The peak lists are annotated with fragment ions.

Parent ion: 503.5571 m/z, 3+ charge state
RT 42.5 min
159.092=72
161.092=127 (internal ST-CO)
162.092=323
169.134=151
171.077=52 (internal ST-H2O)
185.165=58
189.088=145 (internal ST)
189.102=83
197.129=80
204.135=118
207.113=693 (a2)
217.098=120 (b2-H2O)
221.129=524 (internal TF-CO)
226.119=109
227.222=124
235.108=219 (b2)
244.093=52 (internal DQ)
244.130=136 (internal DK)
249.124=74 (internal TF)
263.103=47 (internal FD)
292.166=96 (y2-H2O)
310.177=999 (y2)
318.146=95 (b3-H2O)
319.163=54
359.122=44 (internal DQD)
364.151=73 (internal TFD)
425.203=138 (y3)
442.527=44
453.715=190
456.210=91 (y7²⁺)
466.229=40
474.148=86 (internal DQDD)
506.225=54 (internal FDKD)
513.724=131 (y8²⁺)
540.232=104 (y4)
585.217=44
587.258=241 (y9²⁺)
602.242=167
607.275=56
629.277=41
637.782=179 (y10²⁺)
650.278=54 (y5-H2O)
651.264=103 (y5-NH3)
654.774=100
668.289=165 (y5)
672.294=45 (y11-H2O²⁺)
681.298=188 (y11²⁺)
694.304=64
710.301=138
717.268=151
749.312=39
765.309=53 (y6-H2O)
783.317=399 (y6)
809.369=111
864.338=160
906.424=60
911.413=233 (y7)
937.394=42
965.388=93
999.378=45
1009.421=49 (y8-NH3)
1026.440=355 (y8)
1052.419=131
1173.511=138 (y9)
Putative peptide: FSTFDKDQDDYK (confidence 99%)
Modifications: none; Formula: C67H93N15O25; Precursor mass error: +1.8 ppm; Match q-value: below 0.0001; From protein: Microfibril-associated glycoprotein 4-like (LOC100334800, A0A2R8PYX8); Neutral mass: 1507.649 Da

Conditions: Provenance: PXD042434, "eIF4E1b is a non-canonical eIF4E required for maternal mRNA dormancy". The sample under study is from Danio rerio. The digestion used trypsin. Fragmentation type: HCD.